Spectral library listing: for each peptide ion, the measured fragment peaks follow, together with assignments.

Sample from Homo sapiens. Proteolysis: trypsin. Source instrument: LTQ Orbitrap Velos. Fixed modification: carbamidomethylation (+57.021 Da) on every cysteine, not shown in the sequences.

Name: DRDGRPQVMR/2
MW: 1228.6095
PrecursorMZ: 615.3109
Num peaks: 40
86.097 23
112.088 18 imm. R-NH3
115.087 30
129.102 21
136.076 48
147.113 15
157.108 15 y1-H2O+
175.119 86 y1+
226.117 17
255.145 15
265.117 15
272.134 22 b2+
373.207 25
387.160 16 b3+
422.237 27 y7++
444.293 15
479.747 32 y8++
500.236 31
528.256 36 b9++
537.262 46
540.280 19
544.753 19
548.791 41 y9-H2O++
549.292 47 y9-H2O++ isotope
549.782 20
551.770 58
557.796 26 y9++
574.280 23
574.775 28
576.290 21
583.287 87
585.293 41
588.790 30
594.304 27
597.301 50
597.793 91
606.306 50 precursor-H2O++
606.800 100 precursor-NH3++
630.334 35 y5+
843.457 15 y7+
P(correct): 0.98